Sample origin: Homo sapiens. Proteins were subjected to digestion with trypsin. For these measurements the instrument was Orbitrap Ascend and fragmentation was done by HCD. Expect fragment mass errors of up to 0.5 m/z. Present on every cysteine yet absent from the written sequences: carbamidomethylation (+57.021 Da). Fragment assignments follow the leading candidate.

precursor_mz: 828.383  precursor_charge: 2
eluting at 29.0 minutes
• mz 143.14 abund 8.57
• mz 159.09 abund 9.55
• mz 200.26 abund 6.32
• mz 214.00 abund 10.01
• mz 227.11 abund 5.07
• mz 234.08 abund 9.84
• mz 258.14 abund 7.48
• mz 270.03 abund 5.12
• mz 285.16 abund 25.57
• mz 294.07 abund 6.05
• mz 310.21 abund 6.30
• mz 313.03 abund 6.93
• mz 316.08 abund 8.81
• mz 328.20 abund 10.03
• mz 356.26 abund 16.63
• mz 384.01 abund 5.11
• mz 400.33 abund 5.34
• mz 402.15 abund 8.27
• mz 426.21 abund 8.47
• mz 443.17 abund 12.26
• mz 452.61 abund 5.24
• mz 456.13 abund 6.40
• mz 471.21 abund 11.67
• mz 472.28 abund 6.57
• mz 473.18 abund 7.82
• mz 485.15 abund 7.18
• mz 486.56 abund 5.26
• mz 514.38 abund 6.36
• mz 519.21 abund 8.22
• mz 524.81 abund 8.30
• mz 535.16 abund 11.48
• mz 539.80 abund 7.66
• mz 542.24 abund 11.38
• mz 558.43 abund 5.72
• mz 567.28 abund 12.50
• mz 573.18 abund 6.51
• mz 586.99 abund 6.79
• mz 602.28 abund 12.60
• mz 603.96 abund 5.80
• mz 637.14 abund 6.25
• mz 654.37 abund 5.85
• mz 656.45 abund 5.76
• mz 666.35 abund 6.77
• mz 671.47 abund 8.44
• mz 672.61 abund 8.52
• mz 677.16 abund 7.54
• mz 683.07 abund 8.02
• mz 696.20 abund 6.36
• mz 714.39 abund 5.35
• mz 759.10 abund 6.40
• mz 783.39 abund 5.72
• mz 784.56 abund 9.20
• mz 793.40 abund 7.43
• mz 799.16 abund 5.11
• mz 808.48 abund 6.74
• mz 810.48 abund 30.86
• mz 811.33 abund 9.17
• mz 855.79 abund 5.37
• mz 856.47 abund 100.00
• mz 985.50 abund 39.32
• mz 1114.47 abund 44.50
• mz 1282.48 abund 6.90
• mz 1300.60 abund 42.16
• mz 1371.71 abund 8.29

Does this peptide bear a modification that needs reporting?
Yes. What should be reported: a heavy SILAC label on R17.

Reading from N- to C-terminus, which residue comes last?
R (arginine).

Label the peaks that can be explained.
143.14 (b2) | 159.09 (imm W) | 214.00 (b3) | 285.16 (b4) | 328.20 (a5) | 356.26 (b5) | 514.38 (a6) | 542.24 (b6) | 567.28 (y6-H2O) | 671.47 (b7) | 783.39 (b8-NH3) | 856.47 (y9) | 985.50 (y10) | 1114.47 (y11) | 1300.60 (y12) | 1371.71 (y13)

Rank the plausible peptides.
1) AAAAAWEEPSSGNGTAR[+10.0083]: 99%

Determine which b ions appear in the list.
b2, b3, b4, b5, b6 and b7.

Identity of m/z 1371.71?
Ion: y13. m/z: 1371.71. Corresponds to the last 13 residues (AWEEPSSGNGTAR), charge 1+.

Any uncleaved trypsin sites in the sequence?
None present.